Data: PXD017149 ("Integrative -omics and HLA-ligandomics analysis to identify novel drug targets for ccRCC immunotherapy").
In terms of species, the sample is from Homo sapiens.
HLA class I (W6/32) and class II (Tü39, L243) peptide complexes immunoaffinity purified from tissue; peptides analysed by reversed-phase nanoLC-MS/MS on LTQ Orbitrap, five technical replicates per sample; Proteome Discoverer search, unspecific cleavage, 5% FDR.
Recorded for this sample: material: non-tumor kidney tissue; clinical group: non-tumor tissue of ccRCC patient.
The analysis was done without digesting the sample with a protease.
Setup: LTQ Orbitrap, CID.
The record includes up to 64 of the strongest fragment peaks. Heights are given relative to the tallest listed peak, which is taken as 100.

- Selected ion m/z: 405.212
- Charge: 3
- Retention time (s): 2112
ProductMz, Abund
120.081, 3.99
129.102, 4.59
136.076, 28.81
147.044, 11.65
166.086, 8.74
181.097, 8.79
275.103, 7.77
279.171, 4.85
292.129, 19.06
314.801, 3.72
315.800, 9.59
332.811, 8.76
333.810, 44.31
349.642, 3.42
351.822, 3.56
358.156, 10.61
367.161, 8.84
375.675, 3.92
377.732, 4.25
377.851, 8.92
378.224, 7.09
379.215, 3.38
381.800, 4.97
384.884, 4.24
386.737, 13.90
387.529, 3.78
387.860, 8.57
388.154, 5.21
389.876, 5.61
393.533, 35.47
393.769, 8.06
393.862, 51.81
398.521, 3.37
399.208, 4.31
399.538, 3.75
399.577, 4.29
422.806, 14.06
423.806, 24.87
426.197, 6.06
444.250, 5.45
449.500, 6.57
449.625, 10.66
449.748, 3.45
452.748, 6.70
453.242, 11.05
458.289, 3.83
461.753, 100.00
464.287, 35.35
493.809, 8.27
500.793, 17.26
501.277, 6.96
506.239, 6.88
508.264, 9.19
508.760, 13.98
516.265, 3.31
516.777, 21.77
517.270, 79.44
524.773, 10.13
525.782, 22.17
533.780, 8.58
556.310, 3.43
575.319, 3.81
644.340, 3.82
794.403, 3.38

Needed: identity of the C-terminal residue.
Residue: phenylalanine (F).

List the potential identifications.
YQKDSQGKLF [almost certain, 99%]

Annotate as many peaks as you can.
461.753: y8++
517.270: y9-NH3++
464.287: y4+
136.076: imm(Y)
525.782: y9++
516.777: y9-H2O++
292.129: b2+
453.242: y8-NH3++
524.773: b9++
367.161: b6-NH3++
166.086: y1+
275.103: b2-NH3+
452.748: y8-H2O++
279.171: y2+
399.208: precursor-H2O+++
120.081: imm(F)
375.675: b6++
575.319: y5-NH3+
399.538: precursor-NH3+++
794.403: y7+
516.265: b9-NH3++

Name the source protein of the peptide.
Fructose-bisphosphate aldolase B (ALDOB, P05062), residues 85 to 94.

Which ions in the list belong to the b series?
b2, b6 and b9.

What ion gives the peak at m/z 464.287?
The signal at m/z 464.287 corresponds to y4+, namely the last 4 residues (GKLF), charge 1+.

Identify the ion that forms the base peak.
m/z 461.753 represents y8++, namely the last 8 residues (KDSQGKLF), charge 2+.